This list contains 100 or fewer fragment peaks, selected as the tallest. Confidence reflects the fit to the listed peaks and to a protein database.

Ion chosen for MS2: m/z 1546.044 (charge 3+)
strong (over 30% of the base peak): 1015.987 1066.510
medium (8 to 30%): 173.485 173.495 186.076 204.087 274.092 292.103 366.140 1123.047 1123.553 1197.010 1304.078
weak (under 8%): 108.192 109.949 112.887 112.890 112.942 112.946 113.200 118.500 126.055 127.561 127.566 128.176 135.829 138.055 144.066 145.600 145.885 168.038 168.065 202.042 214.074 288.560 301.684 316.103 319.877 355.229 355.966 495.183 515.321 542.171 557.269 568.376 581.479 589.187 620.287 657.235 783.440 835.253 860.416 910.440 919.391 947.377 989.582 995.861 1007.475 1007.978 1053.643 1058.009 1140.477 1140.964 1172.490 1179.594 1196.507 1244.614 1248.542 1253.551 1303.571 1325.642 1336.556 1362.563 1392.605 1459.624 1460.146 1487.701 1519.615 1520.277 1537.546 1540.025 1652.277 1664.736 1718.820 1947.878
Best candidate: VEAIDGDC[Carbamidomethyl]SPQYSQIC[Carbamidomethyl]YYEILTPNTPFLIDNDGNIENTEK, probability 90%
Mods: carbamidomethylation on C8 and carbamidomethylation on C16 | Matched intensity: 43% | Bonds covered: 11 of 39 | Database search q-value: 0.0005 | Protein: Calsyntenin-3 (CLSTN3, Q9BQT9) | Protein positions: 166-205 | Residues whose order the peaks leave open: V1-S9, P10-Q11, Y12-Y17, Y18-E19, P23-N24, P26-I29, D30-I35, E36-K40
Labelled peaks: 620.29 (y5) | 1248.54 (y11) | 1718.82 (y15) | 910.44 (y16 2+) | 1015.99 (y18 2+) | 1066.51 (y19 2+) | 1123.05 (y20 2+) | 1179.59 (y21 2+) | 1325.64 (y23 2+) | 947.38 (b9) | 1172.49 (b11) | 1007.48 (y18-NH3 2+) | 1540.03 (prec-H2O 3+) | 557.27 (internal PNTPF) | 1007.98 (y18-NH3 2+ M+1) | 1123.55 (y20 2+ M+1)

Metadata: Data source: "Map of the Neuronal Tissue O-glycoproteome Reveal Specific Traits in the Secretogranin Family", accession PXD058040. The sample was prepared from Homo sapiens. Sample conditions: strain: SH-SY5Y; material: conditioned culture medium (secretome); genotype: wild type; medium: serum-free RPMI. The peptides come from proteins digested with trypsin. For these measurements the instrument was Orbitrap Fusion and fragmentation was done by HCD.